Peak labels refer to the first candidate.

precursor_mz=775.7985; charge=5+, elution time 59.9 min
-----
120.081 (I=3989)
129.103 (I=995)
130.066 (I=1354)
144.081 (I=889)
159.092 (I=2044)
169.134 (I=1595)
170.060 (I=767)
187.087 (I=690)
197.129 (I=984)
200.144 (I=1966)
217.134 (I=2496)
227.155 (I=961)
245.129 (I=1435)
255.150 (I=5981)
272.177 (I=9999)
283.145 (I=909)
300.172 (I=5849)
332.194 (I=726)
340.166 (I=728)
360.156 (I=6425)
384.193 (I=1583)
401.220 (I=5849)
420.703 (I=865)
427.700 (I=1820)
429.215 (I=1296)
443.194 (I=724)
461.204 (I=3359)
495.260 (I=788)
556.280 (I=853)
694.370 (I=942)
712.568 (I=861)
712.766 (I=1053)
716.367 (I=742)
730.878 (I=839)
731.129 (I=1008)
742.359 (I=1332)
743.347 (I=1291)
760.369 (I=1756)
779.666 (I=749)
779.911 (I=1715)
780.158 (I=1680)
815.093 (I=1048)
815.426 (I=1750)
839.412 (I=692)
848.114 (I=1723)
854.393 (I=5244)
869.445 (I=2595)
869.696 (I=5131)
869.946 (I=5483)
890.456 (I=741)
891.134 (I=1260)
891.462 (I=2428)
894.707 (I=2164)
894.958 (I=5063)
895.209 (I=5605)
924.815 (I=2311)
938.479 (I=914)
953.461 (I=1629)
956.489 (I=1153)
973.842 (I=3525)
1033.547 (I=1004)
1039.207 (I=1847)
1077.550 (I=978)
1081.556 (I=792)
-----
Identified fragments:
- 272.177: a_2
- 360.156: int. PFD
- 300.172: b_2
- 401.220: b_3
- 854.393: y_8
- 120.081: imm F
- 973.842: y_25^3
- 461.204: int. TPFD
- 217.134: int. PF-CO
- 891.462: y_23^3+i
- 924.815: y_24^3
- 159.092: imm W
- 1039.207: y_27^3
- 427.700: y_8^2
- 760.369: b_6
- 815.426: y_21^3+i
- 848.114: y_22^3
- 953.461: y_9
- 169.134: int. PV-CO
- 245.129: int. PF
- 742.359: b_6-H2O
- 891.134: y_23^3
- 956.489: b_8
- 815.093: y_21^3
- 129.103: y_1-H2O
- 197.129: int. PV
- 1077.550: y_28^3
- 938.479: b_8-H2O
- 556.280: int. PFDPV
- 1081.556: y_10
- 495.260: y_5
- 332.194: y_4
- 839.412: b_7-H2O
Plausible peptides:
1. WLTPFDPVFTEVDTFHLDKYKTIKVPMMYGAGK - fairly confident, 90%
Modified residues: none; Chemical formula: C184H272N40O48S2; Calculated mass: 3873.9514 Da; Bonds covered: 14 of 32; Organism: Homo sapiens

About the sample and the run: Sample species: Homo sapiens. Proteins were cut into peptides with trypsin. Fragmentation method: HCD.